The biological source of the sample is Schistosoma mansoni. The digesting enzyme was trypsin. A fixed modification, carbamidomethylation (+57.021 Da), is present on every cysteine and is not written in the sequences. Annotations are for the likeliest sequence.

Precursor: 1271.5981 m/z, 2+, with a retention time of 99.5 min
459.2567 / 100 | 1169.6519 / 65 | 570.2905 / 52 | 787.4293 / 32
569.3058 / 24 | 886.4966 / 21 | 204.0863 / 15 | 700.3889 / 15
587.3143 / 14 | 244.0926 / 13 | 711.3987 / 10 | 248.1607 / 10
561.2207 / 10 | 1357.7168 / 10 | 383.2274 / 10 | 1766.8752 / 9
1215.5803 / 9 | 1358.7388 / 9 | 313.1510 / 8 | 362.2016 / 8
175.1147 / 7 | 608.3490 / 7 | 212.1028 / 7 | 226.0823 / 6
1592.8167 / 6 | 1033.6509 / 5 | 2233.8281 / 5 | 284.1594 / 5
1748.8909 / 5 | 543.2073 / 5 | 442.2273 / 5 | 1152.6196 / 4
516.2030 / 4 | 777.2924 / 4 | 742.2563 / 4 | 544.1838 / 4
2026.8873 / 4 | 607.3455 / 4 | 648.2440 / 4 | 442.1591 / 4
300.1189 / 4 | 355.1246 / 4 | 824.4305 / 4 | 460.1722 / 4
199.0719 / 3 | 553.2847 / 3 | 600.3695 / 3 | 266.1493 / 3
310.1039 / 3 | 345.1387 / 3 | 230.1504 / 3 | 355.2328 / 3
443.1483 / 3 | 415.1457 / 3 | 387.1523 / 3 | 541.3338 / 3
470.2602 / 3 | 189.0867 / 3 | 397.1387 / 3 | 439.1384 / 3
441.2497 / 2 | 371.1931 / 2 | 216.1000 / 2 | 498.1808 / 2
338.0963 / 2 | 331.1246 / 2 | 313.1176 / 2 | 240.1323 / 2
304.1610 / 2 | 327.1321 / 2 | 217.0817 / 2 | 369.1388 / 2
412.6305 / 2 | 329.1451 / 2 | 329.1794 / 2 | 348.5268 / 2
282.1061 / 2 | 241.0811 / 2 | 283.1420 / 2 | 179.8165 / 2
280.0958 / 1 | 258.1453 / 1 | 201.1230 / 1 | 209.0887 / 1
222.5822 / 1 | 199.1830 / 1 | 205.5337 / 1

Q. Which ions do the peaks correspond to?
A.
- 189.09: b2
- 199.07: ES-18 internal
- 201.12: SI internal
- 212.10: PN internal
- 217.08: ES internal
- 226.08: EN-18 internal
- 230.15: y2-18
- 244.09: EN internal
- 248.16: y2
- 266.15: PSV-18 internal
- 284.16: PSV internal
- 300.12: b3-18
- 313.15: PNT internal
- 327.13: TEN-18 internal
- 329.18: SIQ internal
- 331.12: NES internal
- 345.14: TEN internal
- 362.20: y3
- 383.23: PSVV internal
- 415.15: b4-17
- 441.25: y4-18
- 442.23: y4-17
- 459.26: y4
- 470.26: PSVVS internal
- 543.21: b5-18
- 544.18: b5-17
- 561.22: b5
- 569.31: y5-18
- 570.29: y5-17
- 587.31: y5
- 648.24: b6
- 700.39: y6
- 777.29: b7
- 787.43: y7
- 886.50: y8
- 1152.62: y11-17
- 1169.65: y11
- 1357.72: y13
- 1748.89: y17-17

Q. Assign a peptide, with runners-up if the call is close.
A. {"STENESESSSFSTPSVVSIQPNTK": "high"}